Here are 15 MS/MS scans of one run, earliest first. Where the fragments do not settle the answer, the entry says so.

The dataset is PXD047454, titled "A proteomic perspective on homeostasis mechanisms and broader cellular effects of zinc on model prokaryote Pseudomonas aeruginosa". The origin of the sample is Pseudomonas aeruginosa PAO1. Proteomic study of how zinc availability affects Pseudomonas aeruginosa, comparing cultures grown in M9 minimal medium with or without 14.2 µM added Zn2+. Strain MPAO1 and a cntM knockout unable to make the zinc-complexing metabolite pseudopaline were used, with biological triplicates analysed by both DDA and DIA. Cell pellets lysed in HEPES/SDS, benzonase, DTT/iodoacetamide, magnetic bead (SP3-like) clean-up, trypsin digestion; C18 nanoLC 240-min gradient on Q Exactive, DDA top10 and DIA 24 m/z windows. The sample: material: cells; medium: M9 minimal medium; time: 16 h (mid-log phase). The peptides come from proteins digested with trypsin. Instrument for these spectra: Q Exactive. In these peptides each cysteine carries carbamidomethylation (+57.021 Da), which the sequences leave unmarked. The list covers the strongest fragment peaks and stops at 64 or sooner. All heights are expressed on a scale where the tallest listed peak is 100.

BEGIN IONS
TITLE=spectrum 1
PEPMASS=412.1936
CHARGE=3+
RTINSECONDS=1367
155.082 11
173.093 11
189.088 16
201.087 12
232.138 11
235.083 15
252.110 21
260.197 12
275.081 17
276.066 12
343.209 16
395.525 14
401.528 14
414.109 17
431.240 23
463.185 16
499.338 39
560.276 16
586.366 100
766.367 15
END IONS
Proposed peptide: CDCNVSVRPK, 90%
Annotation:
276.07: b2
343.21: int. SVR
499.34: y4
586.37: y5

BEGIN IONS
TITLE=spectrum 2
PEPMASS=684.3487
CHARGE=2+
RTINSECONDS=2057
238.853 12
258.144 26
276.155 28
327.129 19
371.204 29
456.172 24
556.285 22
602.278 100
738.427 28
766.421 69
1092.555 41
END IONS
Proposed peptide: RVDGQPLPGGDEK, 90%
Annotation:
258.14: y2-H2O
276.16: y2
327.13: int. PGGD
371.20: b3
456.17: int. PGGDE
556.29: b5
602.28: y6
738.43: a7
766.42: b7

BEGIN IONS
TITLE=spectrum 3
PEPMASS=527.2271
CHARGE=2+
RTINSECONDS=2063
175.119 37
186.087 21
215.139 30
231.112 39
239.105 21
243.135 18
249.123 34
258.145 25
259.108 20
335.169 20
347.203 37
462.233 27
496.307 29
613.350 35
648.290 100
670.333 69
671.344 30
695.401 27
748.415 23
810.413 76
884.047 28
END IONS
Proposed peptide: EFEADDTAR, 99%
Annotation:
175.12: y1
249.12: a2
259.11: b2-H2O
347.20: y3
462.23: y4
648.29: y6

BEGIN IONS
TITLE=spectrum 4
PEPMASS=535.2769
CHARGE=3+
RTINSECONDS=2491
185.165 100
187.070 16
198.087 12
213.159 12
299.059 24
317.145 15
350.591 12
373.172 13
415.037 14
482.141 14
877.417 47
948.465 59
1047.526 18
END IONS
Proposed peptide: VIASGEVASQEEKEK, 90%
Annotation:
185.17: a2
187.07: int. GE
213.16: b2
373.17: int. SGEV
877.42: y7
948.47: y8
1047.53: y9

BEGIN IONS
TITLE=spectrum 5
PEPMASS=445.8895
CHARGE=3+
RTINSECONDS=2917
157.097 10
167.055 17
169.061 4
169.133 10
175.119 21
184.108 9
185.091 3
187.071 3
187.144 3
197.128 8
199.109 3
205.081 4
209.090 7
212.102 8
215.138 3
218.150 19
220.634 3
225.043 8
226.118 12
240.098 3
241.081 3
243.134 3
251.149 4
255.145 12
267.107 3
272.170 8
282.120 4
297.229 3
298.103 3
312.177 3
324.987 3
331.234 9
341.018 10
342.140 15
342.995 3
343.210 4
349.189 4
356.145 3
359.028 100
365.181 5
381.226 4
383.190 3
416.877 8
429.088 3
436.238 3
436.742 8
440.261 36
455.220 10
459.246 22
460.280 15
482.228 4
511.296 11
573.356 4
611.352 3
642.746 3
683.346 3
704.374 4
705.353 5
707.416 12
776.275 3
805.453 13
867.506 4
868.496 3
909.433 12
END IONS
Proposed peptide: SPNKPEEVLHAD, 90%
Annotation:
157.10: a2
185.09: b2
187.07: y2-H2O
205.08: y2
342.14: y3
416.88: y11+++
455.22: y4
683.35: y6
909.43: y8

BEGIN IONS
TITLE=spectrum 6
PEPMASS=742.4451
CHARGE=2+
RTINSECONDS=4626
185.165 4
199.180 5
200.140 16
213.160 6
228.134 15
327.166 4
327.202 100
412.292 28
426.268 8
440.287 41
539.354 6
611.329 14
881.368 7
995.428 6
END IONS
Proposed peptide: QVVPLRRLFEAR, 60%
Annotation:
200.14: a2
228.13: b2
327.20: b3

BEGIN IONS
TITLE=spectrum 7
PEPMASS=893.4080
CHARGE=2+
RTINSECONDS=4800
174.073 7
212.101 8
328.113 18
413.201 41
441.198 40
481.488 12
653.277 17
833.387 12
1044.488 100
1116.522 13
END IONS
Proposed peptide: (pyro)-QSEIETAPNVGNEESAK, 90%
Annotation:
212.10: int. PN
328.11: b3
413.20: a4
441.20: b4
653.28: b6-H2O
833.39: y8
1044.49: y10

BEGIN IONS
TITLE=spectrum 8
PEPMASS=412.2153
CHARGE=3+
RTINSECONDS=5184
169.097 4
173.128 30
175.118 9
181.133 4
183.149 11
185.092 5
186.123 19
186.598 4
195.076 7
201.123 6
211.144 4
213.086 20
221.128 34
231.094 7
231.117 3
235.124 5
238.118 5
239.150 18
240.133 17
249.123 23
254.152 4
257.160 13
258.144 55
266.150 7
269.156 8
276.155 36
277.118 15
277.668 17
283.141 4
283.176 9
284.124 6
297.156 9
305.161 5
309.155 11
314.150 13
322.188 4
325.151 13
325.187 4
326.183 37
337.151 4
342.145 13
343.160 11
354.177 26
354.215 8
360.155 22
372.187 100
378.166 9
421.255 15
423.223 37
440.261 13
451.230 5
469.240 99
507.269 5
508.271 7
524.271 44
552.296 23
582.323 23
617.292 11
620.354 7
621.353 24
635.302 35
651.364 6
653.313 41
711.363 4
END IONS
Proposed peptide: GKADPLETFEK, 99%
Annotation:
169.10: b2-NH3
183.15: int. PL-CO
185.09: int. DP-CO
186.12: b2
186.60: b4++
211.14: int. PL
213.09: int. DP
221.13: int. TF-CO
235.12: b5++
239.15: b3-H2O
240.13: b3-NH3
249.12: int. TF
257.16: b3
258.14: y2-H2O
276.16: y2
277.12: int. FE
284.12: int. ADP
354.18: b4-H2O
360.16: int. ETF-H2O
372.19: b4
378.17: int. ETF
423.22: y3
451.23: b5-H2O
469.24: b5
524.27: y4
582.32: b6
635.30: y5-H2O
653.31: y5
711.36: b7

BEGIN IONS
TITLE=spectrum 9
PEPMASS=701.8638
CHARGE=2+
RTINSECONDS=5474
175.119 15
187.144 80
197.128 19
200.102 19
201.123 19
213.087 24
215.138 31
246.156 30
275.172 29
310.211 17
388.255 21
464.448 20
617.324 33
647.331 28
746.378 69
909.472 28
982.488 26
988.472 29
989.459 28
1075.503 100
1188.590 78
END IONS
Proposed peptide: LTLSNQELEEAR, 99%
Annotation:
175.12: y1
187.14: a2
197.13: b2-H2O
201.12: int. LS
215.14: b2
246.16: y2
310.21: b3-H2O
617.32: y5
746.38: y6
988.47: y8
1075.50: y9
1188.59: y10

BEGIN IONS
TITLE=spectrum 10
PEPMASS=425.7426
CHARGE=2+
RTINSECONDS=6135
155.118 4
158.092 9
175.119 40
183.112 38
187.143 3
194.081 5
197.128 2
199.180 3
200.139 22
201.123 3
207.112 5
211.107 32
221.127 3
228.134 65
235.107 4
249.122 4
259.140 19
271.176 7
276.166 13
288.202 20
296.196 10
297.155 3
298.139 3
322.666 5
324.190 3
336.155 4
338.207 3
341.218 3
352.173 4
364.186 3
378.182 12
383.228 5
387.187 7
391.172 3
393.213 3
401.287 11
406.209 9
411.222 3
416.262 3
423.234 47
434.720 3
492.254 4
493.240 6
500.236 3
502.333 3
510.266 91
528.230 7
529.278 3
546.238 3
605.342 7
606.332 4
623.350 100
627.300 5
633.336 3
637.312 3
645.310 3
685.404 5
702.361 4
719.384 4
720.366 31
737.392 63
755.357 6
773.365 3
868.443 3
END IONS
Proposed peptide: LNLSFTR, 99%
Annotation:
158.09: y1-NH3
175.12: y1
183.11: int. LS-H2O
200.14: a2
201.12: int. LS
207.11: int. SF-CO
211.11: b2-NH3
221.13: int. FT-CO
228.13: b2
235.11: int. SF
249.12: int. FT
259.14: y2-NH3
276.17: y2
324.19: b3-NH3
336.16: int. SFT
341.22: b3
406.21: y3-NH3
411.22: b4-NH3
423.23: y3
492.25: y4-H2O
493.24: y4-NH3
510.27: y4
605.34: y5-H2O
623.35: y5
719.38: y6-H2O
720.37: y6-NH3
737.39: y6

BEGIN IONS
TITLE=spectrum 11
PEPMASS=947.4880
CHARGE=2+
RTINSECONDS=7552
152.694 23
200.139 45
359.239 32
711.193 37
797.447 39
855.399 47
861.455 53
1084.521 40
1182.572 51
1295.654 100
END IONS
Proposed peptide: NLGNTVIVVEHDEDAIR, 90%
Annotation:
200.14: a2
359.24: y3
855.40: y7
1182.57: y10
1295.65: y11

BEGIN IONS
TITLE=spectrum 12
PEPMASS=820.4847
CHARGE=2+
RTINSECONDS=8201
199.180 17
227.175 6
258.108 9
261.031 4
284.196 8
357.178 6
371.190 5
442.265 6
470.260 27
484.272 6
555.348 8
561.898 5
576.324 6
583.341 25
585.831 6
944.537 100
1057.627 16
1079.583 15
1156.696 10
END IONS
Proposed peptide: LLGAEVIPVTAGTGTLK, 90%
Annotation:
199.18: a2
227.18: b2
258.11: int. GAE
284.20: b3
357.18: int. GAEV
371.19: int. LGAE
484.27: b5
555.35: a6
576.32: y6
583.34: b6
944.54: y10
1057.63: y11
1156.70: y12

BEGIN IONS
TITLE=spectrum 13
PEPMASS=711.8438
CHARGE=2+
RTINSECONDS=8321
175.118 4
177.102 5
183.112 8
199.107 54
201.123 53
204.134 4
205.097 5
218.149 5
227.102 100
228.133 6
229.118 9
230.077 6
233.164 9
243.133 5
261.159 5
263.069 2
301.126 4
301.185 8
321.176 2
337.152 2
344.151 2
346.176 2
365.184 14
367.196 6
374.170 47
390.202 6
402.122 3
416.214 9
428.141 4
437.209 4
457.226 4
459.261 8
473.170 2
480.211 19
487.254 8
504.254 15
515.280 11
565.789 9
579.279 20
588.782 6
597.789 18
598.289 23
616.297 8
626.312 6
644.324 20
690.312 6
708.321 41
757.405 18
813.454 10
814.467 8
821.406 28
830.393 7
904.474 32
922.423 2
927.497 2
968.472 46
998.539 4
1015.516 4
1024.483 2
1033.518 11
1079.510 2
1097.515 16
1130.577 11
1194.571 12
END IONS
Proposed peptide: DLPEFIEVDM(ox)AK, 99%
Annotation:
201.12: a2
218.15: y2
229.12: b2
301.19: y3-CH4SO
365.18: y3
374.17: int. PEF
390.20: int. EFI
416.21: y4-CH4SO
457.23: int. IEVD
480.21: y4
487.25: int. LPEF
515.28: y5-CH4SO
565.79: y10-CH4SO++
579.28: y5
588.78: y10-H2O++
597.79: y10++
598.29: y10++ M+1
616.30: int. PEFIE
644.32: y6-CH4SO
690.31: y6-H2O
708.32: y6
757.41: y7-CH4SO
821.41: y7
904.47: y8-CH4SO
968.47: y8
1033.52: y9-CH4SO
1079.51: y9-H2O
1097.52: y9
1130.58: y10-CH4SO
1194.57: y10
Looks chimeric with: GDNDALGFANSAANPLVHYGK, charge 3, m/z 711.01; its peaks: y2 204.13, y3 367.20, b4 402.12, y4 504.25, y8 927.50, y9 998.54

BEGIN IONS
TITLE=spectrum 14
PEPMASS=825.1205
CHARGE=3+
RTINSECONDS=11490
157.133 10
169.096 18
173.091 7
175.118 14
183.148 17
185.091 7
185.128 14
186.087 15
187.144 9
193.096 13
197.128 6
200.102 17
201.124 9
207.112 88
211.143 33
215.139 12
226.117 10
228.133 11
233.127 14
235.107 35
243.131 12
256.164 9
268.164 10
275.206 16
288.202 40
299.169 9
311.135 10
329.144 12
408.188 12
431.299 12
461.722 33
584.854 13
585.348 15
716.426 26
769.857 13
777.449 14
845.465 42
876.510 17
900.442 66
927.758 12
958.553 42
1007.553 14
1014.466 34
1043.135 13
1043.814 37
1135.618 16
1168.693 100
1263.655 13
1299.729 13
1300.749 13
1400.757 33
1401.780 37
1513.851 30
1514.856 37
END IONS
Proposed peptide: AYGQEAQVILTMPLLEGLDGVKK, 90%
Annotation:
207.11: a2
235.11: b2
275.21: y2
299.17: int. AQV
311.14: int. QEA-H2O
329.14: int. QEA
431.30: y4
584.85: y11++
716.43: y7
845.47: y8
958.55: y9
1168.69: y11
1299.73: y12
1400.76: y13
1513.85: y14
1514.86: y14 M+1

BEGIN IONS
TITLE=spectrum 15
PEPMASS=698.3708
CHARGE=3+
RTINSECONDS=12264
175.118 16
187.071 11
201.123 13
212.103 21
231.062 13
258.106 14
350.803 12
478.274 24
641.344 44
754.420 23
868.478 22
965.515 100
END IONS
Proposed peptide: DDIGEALSLLTPNLYGFVR, 90%
Annotation:
175.12: y1
187.07: int. GE
201.12: int. LS
212.10: int. PN
231.06: b2
258.11: int. GEA
478.27: y4
641.34: y5
754.42: y6
868.48: y7
965.52: y8